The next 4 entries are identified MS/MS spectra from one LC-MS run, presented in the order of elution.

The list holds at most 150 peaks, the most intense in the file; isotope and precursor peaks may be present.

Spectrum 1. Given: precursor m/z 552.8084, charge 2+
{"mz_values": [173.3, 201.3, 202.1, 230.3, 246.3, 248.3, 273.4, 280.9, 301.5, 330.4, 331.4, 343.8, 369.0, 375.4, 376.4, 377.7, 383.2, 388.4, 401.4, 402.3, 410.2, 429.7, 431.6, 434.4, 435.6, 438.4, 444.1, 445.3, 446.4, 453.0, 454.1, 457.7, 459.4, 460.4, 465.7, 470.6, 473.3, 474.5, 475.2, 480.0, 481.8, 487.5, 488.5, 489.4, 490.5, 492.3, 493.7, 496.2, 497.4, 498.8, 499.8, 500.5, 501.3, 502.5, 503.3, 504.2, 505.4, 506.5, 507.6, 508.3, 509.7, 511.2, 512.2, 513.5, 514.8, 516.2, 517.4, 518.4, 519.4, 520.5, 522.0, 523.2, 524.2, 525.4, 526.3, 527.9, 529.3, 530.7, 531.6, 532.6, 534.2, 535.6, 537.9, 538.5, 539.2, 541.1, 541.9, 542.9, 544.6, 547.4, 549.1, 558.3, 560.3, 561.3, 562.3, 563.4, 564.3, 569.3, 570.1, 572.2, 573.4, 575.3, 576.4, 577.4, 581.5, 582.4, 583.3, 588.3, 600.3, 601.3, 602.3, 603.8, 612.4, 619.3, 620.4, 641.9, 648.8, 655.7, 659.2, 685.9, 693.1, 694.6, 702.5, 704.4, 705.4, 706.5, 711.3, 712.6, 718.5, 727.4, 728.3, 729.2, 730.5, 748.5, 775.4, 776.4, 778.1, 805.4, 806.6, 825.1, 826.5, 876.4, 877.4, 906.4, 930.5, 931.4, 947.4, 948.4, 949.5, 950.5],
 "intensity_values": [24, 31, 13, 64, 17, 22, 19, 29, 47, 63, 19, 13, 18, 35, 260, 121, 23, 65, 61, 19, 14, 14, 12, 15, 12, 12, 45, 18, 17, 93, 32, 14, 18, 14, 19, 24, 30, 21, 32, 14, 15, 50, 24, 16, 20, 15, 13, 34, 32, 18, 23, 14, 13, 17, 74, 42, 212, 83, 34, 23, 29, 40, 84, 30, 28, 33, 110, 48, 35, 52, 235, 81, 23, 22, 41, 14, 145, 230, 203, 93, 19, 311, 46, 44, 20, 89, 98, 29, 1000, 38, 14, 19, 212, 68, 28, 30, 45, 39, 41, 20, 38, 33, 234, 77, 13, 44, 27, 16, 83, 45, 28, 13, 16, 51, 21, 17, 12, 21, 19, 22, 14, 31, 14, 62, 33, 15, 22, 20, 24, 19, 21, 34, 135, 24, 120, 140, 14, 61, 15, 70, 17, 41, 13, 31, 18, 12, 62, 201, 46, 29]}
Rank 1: SLEAQAEK(+229.16) (0.99)
Modifications: a TMT 6/10/11-plex tag on K8 | Order not shown by the fragments: S1-L2
Fragment annotation:
- 376.4: y(1)
- 383.2: b(4)-H2O
- 453.0: y(6)²⁺
- 505.4: y(2)
- 506.5: y(2) M+1
- 512.2: b(5)-NH3
- 529.3: b(5)
- 544.6: prec-NH3²⁺
- 576.4: y(3)
- 577.4: y(3) M+1
- 600.3: b(6)
- 704.4: y(4)
- 705.4: y(4) M+1
- 711.3: b(7)-H2O
- 775.4: y(5)

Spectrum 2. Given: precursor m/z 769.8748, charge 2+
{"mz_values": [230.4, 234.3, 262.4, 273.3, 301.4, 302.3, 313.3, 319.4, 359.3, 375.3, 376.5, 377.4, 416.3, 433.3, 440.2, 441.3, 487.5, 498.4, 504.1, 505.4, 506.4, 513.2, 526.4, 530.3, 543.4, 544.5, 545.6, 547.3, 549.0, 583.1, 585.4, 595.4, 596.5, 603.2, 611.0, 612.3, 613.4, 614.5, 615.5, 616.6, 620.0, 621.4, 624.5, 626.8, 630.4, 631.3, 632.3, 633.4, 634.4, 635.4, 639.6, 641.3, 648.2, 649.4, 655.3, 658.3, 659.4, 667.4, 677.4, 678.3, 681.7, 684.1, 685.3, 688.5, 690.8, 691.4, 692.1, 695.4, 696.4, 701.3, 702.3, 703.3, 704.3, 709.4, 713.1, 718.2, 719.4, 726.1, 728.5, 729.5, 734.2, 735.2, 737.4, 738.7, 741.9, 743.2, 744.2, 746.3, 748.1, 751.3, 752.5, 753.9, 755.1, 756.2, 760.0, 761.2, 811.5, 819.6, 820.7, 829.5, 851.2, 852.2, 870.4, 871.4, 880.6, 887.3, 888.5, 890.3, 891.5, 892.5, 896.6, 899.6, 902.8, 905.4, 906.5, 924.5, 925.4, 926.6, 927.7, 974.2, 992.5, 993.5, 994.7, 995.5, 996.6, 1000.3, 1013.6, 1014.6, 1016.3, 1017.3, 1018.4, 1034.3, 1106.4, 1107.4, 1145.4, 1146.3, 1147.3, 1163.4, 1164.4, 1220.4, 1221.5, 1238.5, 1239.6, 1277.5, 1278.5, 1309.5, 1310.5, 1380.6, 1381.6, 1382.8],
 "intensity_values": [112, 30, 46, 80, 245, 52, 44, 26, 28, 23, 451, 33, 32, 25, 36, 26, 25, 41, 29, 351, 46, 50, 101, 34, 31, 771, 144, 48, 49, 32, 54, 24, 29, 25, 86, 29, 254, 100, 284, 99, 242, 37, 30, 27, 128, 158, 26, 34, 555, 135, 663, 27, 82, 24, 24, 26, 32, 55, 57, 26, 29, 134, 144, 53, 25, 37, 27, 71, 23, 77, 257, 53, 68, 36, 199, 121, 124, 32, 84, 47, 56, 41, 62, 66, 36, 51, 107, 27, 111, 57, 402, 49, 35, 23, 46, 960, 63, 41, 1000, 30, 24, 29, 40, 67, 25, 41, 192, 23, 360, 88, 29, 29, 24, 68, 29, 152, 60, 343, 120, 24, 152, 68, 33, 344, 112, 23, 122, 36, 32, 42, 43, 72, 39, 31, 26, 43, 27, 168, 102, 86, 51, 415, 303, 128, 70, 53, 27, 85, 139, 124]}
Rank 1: NFGGGNTAWEEK(+229.16) (0.99)
Modifications: a TMT 6/10/11-plex tag on K12 | Taxon: Mus musculus | Order not shown by the fragments: none
Fragment annotation:
- 376.5: y(1)
- 377.4: y(1) M+1
- 416.3: b(5)-NH3
- 433.3: b(5)
- 505.4: y(2)
- 506.4: y(2) M+1
- 530.3: b(6)-NH3
- 547.3: b(6)
- 611.0: y(9)²⁺
- 630.4: b(7)-H2O or y(10)-H2O²⁺
- 631.3: b(7)-NH3
- 632.3: b(7)-NH3 M+1
- 634.4: y(3)
- 635.4: y(3) M+1
- 639.6: y(10)²⁺
- 648.2: b(7)
- 649.4: b(7) M+1
- 701.3: b(8)-H2O
- 702.3: b(8)-NH3
- 703.3: b(8)-NH3 M+1
- 713.1: y(11)²⁺
- 719.4: b(8)
- 761.2: prec-H2O²⁺
- 820.7: y(4)
- 887.3: b(9)-H2O
- 891.5: y(5)
- 892.5: y(5) M+1
- 905.4: b(9)
- 906.5: b(9) M+1
- 992.5: y(6)
- 993.5: y(6) M+1
- 1016.3: b(10)-H2O
- 1034.3: b(10)
- 1163.4: b(11)
- 1164.4: b(11) M+1
- 1220.4: y(9)
- 1221.5: y(9) M+1
- 1277.5: y(10)
- 1278.5: y(10) M+1

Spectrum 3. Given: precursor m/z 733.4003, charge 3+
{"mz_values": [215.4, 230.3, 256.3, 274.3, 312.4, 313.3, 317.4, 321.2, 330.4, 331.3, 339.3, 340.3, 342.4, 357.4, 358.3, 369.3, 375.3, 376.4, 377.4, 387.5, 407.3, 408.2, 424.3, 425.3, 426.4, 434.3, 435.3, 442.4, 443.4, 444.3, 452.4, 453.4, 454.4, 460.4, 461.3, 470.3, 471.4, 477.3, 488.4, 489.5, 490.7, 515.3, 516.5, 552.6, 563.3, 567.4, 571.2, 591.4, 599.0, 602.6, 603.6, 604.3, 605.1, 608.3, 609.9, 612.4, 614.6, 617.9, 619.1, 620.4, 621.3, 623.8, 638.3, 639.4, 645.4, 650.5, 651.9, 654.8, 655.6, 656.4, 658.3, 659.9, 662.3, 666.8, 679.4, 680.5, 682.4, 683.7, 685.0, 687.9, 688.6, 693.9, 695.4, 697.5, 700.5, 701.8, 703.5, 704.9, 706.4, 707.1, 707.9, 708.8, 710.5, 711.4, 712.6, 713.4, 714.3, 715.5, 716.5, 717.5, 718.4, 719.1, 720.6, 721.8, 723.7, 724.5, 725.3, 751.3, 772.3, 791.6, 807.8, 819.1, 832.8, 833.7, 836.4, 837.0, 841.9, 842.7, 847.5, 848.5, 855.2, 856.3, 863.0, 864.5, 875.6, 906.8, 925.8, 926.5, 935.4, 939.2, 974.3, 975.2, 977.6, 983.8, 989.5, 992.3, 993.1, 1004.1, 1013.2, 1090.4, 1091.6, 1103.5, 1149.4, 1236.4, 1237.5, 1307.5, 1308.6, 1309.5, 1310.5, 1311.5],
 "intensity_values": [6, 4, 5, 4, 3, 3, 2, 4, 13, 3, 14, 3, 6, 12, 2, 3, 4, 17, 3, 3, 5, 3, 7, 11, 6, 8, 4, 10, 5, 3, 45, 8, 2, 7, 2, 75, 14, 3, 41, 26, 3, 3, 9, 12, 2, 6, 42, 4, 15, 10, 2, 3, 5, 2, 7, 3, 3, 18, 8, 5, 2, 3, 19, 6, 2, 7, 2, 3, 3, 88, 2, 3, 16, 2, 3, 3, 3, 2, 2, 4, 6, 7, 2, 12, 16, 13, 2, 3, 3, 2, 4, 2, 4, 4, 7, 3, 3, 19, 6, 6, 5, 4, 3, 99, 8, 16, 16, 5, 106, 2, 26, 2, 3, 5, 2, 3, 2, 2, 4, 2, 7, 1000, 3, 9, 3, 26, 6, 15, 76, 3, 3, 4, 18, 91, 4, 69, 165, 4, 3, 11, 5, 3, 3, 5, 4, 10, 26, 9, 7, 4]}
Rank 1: TLDGTPAPNIDK(+229.16)TELVER (0.90)
Modifications: a TMT 6/10/11-plex tag on K12 | Taxon: Mus musculus | Order not shown by the fragments: T1-L2, P8-R18
Fragment annotation:
- 470.3: b(5)-H2O
- 471.4: b(5)-H2O M+1
- 488.4: b(5)
- 571.2: y(13)³⁺
- 656.4: b(7)
- 772.3: y(11)²⁺
- 807.8: y(12)²⁺
- 856.3: y(13)²⁺
- 906.8: y(14)²⁺
- 935.4: y(15)²⁺
- 983.8: y(16)-H2O²⁺ or y(16)-NH3²⁺
- 992.3: y(16)²⁺

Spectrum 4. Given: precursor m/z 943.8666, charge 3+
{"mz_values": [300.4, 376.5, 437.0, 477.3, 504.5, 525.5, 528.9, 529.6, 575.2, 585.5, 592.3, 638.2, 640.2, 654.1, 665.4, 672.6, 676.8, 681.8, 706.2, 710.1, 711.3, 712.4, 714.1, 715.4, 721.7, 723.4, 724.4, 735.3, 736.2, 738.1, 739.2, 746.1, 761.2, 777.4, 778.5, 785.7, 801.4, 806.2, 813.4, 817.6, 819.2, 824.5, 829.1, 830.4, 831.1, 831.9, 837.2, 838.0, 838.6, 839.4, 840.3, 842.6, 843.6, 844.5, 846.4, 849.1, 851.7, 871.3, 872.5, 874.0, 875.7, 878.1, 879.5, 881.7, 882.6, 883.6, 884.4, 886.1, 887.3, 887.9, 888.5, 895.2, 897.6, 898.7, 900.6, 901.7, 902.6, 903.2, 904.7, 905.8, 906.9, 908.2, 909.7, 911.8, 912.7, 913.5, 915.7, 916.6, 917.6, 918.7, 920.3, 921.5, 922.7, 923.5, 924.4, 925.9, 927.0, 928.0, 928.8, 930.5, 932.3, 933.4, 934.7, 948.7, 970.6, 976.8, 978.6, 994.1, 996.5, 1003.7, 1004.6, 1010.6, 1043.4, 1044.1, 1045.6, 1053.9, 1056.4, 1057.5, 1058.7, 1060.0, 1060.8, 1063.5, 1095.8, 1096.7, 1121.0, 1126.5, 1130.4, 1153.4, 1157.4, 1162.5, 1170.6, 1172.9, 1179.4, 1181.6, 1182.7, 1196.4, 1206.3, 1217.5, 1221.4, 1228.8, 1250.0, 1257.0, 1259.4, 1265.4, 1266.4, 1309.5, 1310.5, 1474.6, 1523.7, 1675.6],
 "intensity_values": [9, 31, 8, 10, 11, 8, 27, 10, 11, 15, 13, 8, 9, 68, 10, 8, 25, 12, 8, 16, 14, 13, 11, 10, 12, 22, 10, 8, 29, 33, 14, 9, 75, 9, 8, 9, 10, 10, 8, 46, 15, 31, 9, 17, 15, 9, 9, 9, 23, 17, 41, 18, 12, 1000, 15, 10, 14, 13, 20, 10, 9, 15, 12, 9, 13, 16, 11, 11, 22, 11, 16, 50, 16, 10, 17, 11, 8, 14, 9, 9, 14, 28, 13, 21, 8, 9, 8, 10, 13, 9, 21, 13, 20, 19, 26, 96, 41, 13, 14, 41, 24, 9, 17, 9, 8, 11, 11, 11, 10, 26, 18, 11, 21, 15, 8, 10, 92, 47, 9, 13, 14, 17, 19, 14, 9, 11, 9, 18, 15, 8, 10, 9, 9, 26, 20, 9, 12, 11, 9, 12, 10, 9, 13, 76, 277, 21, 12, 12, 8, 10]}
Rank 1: WLPAGDALLQMITIHLPSPVTAQK(+229.16) (0.99)
Modifications: a TMT 6/10/11-plex tag on K24 | Taxon: Mus musculus | Order not shown by the fragments: W1-L2, P3-A4, G5-L8, L9-M11, T13-I14, H15-L16, P17-S18, P19-V20, T21-Q23
Fragment annotation:
- 376.5: y(1)
- 528.9: y(8)²⁺
- 654.1: y(10)²⁺
- 676.8: y(4)
- 761.2: y(12)²⁺
- 817.6: y(13)²⁺
- 824.5: b(8)
- 844.5: y(22)³⁺
- 872.5: y(6)
- 1003.7: y(16)²⁺
- 1056.4: y(8)
- 1057.5: y(8) M+1
- 1181.6: y(20)²⁺

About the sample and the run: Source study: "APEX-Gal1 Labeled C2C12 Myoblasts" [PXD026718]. The sample originates from Mus musculus. The study looks for cell-surface interaction partners of the glycan binding protein galectin-1 in mouse myoblasts, since these interactions influence myogenic differentiation. A proximity labeling (APEX) galectin-1 construct biotinylated nearby proteins, which were enriched on streptavidin and quantified by TMT-multiplexed LC-MS/MS. Sample details: strain: C2C12; material: myoblast cells; treatment: APEX-galectin-1 proximity labeling; extract: streptavidin enrichment of biotinylated proteins. Protein cleavage by trypsin. Data were collected with CID fragmentation on Orbitrap Fusion. Fragments were measured at unit resolution, so match them within 0.5 m/z.